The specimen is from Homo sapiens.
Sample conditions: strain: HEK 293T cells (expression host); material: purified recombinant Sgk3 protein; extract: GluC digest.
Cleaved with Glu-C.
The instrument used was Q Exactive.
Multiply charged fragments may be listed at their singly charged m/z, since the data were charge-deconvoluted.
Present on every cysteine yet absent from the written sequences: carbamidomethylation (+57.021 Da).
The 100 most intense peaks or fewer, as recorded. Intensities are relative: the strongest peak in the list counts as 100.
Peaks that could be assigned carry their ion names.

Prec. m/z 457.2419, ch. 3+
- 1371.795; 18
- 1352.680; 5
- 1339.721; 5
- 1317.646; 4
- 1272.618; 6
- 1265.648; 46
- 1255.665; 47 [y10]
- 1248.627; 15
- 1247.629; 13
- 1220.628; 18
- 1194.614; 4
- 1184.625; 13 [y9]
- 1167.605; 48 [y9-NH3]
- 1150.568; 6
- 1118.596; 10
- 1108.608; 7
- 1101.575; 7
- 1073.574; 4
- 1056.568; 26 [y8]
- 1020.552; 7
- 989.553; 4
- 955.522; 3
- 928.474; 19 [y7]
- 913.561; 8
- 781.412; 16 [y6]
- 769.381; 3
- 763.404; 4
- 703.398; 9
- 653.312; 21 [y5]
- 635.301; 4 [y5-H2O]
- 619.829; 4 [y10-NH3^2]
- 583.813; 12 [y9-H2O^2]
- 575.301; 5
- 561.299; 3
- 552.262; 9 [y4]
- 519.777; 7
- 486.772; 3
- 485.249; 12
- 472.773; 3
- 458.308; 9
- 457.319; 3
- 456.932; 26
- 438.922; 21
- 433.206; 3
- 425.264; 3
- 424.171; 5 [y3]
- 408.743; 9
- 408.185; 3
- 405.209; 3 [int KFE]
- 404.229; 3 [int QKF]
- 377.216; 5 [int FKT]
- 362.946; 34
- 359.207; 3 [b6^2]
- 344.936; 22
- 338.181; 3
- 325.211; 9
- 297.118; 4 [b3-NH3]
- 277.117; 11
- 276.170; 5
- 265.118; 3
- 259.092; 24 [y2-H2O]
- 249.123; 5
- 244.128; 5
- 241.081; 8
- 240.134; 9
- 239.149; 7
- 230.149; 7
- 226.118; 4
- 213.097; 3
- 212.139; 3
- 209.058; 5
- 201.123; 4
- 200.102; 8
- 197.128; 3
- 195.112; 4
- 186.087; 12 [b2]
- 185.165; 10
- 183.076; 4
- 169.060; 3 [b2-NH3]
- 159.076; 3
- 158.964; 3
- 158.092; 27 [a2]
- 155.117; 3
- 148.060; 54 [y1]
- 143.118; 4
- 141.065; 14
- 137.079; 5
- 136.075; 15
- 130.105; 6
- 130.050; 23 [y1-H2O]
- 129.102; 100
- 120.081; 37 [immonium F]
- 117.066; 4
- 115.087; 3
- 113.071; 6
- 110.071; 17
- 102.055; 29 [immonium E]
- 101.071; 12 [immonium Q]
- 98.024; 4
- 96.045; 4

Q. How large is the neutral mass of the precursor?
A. 1368.704 Da, which is the difference m/z − 1.00728 multiplied by 3.

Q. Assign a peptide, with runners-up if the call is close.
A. NAQKFKTKFEE (prob. 99%)